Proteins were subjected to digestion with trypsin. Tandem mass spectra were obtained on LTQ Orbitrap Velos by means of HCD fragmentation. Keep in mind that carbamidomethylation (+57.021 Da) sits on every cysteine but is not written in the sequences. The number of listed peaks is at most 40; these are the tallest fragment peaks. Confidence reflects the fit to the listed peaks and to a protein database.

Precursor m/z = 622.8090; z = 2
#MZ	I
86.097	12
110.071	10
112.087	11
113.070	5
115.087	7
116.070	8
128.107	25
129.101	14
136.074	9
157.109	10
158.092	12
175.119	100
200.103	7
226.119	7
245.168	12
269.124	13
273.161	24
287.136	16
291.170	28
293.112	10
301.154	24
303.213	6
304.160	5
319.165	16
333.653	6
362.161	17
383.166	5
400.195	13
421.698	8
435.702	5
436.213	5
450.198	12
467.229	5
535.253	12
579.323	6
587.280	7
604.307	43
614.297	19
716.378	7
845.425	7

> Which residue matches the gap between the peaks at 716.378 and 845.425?
The two peaks differ by 129.047; this matches glutamate (E), residue mass 129.043.

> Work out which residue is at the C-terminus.
That is arginine (R).

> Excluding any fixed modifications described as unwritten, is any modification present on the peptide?
No reportable modification.

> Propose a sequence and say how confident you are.
RQDEHGFISR, secure, 99%

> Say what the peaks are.
86.097 is imm L/I, 110.071 is imm H, 112.087 is imm R-NH3, 157.109 is y1-H2O, 158.092 is y1-NH3, 175.119 is y1, 333.653 is b5 2+, 362.161 is b6 2+, 383.166 is b3-NH3, 400.195 is b3, 435.702 is b7 2+, 579.323 is y5, 614.297 is prec-NH3 2+, 716.378 is y6, 845.425 is y7